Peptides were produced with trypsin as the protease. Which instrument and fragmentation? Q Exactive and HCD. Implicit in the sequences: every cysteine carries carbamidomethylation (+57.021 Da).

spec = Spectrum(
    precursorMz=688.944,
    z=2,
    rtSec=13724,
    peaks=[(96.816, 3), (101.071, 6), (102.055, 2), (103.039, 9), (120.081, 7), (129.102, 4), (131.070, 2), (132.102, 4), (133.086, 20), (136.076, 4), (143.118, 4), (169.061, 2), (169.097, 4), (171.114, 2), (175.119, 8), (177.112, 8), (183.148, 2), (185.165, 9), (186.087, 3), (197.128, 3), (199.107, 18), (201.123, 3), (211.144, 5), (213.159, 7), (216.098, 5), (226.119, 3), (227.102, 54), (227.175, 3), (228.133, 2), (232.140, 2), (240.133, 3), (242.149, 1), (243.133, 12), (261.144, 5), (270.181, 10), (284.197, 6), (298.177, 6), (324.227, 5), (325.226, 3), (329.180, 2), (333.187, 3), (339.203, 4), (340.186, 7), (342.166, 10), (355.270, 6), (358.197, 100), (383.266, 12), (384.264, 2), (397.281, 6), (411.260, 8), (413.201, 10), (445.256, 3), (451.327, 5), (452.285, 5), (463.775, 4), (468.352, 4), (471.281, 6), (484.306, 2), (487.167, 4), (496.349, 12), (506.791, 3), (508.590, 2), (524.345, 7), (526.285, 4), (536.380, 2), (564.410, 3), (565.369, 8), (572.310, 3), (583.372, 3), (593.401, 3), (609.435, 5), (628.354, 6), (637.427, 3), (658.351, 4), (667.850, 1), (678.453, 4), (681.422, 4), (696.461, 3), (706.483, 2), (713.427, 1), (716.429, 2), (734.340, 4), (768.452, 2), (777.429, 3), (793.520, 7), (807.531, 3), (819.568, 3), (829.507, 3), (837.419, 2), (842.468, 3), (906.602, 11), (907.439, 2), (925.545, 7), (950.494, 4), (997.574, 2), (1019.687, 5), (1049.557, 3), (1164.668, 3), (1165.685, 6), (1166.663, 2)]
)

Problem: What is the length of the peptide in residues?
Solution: It has 13 residues.

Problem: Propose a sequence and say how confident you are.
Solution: IVGLLLSPLLPEL - confident, 99%

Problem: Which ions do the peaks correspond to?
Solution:
102.055  imm. E
132.102  y1+
185.165  a2+
213.159  b2+
243.133  y2-H2O+
261.144  y2+
270.181  b3+
284.197  internal GLL
298.177  internal LSP
324.227  internal PLL
340.186  y3-H2O+
355.270  a4+
358.197  y3+
383.266  b4+
397.281  internal GLLL
411.260  internal LLSP
468.352  a5+
471.281  y4+
496.349  b5+
609.435  b6+
678.453  b7-H2O+
681.422  y6+
696.461  b7+
768.452  y7+
793.520  b8+
906.602  b9+
1019.687  b10+

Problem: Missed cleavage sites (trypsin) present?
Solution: It has none.

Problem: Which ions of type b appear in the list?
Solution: b2, b3, b4, b5, b6, b7, b8, b9 and b10.

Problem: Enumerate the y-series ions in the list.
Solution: y1, y2, y3, y4, y6 and y7.